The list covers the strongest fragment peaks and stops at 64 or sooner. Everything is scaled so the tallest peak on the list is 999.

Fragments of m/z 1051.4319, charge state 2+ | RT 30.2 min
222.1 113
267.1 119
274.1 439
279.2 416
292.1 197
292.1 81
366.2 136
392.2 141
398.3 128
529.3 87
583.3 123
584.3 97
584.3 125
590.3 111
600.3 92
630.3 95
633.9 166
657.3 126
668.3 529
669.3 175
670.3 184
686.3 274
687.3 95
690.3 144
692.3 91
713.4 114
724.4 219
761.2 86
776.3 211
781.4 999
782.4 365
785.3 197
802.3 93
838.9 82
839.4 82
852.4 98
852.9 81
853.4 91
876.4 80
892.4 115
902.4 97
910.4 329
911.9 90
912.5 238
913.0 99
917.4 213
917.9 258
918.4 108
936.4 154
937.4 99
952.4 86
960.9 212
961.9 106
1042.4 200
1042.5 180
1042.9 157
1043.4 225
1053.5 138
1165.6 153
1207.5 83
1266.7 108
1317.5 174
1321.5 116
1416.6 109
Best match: MYDEFVEDYEPTKADSY - 0.99
PTMs: none; Monoisotopic mass: 2100.8510 Da; Bond coverage: 5 of 16; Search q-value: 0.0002; Order not fixed by the main ion series: M1-F5, E7-Y9, P11-T12, K13-Y17
Fragment matches: a2 = 267.1 | y3-H2O = 366.2 | b3-H2O = 392.2 | y5 = 583.3 | b5-H2O = 668.3 | b5-H2O iso1 = 669.3 | b5 = 686.3 | b5 iso1 = 687.3 | y7 = 781.4 | y7 iso1 = 782.4 | b6 = 785.3 | y8-H2O = 892.4 | y8 = 910.4 | prec-H2O++ = 1042.4 | y11 = 1317.5 | b10 = 1321.5 | y12 = 1416.6

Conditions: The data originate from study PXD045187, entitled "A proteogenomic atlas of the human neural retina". The sample was sourced from Homo sapiens. Sample details: material: neural retina; clinical group: healthy (no visual impairment). Proteins were cut into peptides with chymotrypsin. Measurements were performed with timsTOF Pro 2 as the instrument. Fragment tolerance: 0.5 m/z.